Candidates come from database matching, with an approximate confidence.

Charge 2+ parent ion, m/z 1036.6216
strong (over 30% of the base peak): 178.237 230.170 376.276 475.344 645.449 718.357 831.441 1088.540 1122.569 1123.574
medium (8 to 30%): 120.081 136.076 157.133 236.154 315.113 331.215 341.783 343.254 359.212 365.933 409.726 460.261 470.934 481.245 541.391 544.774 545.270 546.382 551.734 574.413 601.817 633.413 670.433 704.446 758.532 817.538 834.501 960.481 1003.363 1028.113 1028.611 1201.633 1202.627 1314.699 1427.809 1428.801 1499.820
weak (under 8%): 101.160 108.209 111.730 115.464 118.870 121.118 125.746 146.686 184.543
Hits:
1. (tmt)-ETSGNLEQLLLAVVK(tmt) [0.99]
Chemical formula: C87[13C]8H164N20[15N]2O28
Precursor error: -0.4 ppm
Explained intensity: 53%
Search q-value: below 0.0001
Neutral mass: 2071.229 Da
Fragment ions: 376.276 = y1, 475.344 = y2, 574.413 = y3, 645.449 = y4, 758.532 = y5, 359.212 = b1, 460.261 = b2, 718.357 = b5, 831.441 = b6, 960.481 = b7, 1088.540 = b8, 1201.633 = b9, 1314.699 = b10, 331.215 = a1, 1028.113 = prec-NH3²⁺, 230.170 = intact tag, 1028.611 = prec-NH3²⁺ isotope, 1202.627 = b9 isotope

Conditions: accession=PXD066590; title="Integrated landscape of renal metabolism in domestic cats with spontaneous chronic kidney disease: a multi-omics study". The sample derives from Felis catus. Recorded for this sample: material: kidney medulla. Protein cleavage by trypsin. Instrument = Orbitrap Fusion Lumos.